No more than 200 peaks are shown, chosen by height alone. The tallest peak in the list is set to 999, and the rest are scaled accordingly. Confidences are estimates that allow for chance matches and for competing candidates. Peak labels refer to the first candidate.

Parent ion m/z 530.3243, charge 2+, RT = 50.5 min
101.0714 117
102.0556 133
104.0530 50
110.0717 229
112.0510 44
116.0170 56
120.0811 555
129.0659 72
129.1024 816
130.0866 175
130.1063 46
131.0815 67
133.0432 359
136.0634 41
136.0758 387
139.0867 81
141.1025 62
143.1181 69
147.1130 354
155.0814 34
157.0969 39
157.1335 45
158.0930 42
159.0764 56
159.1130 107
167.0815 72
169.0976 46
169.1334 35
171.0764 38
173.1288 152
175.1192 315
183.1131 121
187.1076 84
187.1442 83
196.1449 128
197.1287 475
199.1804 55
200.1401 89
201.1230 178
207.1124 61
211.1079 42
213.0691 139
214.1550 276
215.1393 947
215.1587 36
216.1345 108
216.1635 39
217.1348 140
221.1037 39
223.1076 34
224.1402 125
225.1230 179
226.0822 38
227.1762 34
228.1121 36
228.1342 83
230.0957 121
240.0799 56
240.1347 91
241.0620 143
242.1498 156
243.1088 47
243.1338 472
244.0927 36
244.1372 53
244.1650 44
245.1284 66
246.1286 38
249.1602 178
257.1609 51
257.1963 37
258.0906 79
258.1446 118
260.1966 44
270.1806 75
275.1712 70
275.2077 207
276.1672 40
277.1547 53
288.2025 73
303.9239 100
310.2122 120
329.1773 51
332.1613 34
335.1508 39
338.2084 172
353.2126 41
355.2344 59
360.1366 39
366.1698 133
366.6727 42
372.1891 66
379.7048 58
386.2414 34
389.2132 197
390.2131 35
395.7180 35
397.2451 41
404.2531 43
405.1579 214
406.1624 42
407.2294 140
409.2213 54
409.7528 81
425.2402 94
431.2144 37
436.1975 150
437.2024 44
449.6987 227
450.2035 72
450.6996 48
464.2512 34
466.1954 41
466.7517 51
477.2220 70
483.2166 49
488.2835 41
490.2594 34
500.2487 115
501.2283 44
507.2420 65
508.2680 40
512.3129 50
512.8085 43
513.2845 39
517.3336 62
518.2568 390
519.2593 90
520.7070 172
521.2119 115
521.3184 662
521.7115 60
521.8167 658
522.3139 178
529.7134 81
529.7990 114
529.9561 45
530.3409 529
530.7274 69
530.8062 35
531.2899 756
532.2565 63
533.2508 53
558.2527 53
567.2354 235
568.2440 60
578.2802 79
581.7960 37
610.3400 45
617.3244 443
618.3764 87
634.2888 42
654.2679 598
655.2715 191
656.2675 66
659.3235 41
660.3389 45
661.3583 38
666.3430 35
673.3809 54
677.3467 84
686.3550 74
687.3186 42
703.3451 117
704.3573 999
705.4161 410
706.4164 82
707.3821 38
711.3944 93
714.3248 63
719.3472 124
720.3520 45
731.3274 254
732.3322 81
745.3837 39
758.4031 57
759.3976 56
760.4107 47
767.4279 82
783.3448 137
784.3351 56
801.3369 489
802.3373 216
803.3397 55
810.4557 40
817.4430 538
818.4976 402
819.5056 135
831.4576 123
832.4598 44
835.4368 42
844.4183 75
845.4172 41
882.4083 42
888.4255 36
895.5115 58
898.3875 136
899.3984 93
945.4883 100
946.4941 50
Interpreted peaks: 101.0714: a1 | 102.0556: E immonium | 129.1024: y1-H2O | 130.0866: y1-NH3 | 130.1063: y1-H2O 13C | 147.1130: y1 | 214.1550: a2 | 215.1587: a2 13C | 224.1402: b2-H2O | 225.1230: b2-NH3 | 242.1498: b2 | 257.1963: y2-H2O | 275.2077: y2 | 338.2084: b3-NH3 | 353.2126: y6++ | 355.2344: b3 | 386.2414: y3-H2O | 404.2531: y3 | 409.7528: y7++ | 425.2402: b4-NH3 | 431.2144: internal STLE | 517.3336: y4 | 521.3184: prec-H2O++ | 521.8167: prec-H2O++ 13C | 522.3139: prec-H2O++ 13C2 | 618.3764: y5 | 705.4161: y6 | 706.4164: y6 13C | 767.4279: b7-H2O | 818.4976: y7 | 819.5056: y7 13C
ID: QLLSTLEKK (very strong)
Molecular formula: C47H86N12O15
Calculated monoisotopic mass: 1058.6336 Da
Explained intensity: 23%
Cleavages seen: 7 of 8
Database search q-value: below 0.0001
Protein: Myosin-14 (Myh14, Q6URW6)
Location: 1462-1470
Protein's organism: Mus musculus
Observed mass: 1058.634 Da
Order not shown by the fragments: Q1-L2

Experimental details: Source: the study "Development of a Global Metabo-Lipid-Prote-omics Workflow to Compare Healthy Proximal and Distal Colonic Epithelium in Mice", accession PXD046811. This sample is of Mus musculus origin. Experimental condition: genotype: wild type; health: healthy. Digest: trypsin. Note that the data were acquired on Q Exactive HF-X with HCD fragmentation.